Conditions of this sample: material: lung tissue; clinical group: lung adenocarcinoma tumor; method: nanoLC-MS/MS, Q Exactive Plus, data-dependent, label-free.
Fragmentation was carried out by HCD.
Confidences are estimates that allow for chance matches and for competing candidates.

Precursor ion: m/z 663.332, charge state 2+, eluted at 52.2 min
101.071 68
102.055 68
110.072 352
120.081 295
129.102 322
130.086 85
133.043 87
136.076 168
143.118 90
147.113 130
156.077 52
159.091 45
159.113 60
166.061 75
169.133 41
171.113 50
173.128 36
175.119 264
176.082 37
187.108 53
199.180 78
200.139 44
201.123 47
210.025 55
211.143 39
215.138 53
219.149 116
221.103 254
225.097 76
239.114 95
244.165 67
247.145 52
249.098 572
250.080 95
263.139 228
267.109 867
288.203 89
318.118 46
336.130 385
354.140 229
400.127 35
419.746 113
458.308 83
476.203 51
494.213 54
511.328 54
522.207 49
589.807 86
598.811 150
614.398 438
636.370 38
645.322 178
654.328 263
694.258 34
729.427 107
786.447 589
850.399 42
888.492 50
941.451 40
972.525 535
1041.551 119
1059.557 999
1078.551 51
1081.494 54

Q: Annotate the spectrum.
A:
175.119: y1
288.203: y2
458.308: y4
614.398: y6
729.427: y7
786.447: y8
972.525: y9
1059.557: y10
598.811: y11^2
267.109: b2
354.140: b3
1041.551: y10-H2O
589.807: y11-H2O^2
249.098: b2-H2O
336.130: b3-H2O
522.207: b4-H2O
694.258: b6-H2O
102.055: a1
239.114: a2
654.328: parent-H2O^2
143.118: int VA-CO
171.113: int VA
225.097: int HS
110.072: immonium H
159.091: immonium W

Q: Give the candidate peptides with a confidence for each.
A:
1. EHSWGDGVAVLR	high

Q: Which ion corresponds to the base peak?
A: The peak at m/z 1059.557 belongs to y10, i.e. the last 10 residues (SWGDGVAVLR), charge 1+.

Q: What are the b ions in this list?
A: b2 and b3.

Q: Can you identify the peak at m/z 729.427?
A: m/z 729.427 is due to y7, that is, the last 7 residues (DGVAVLR), charge 1+.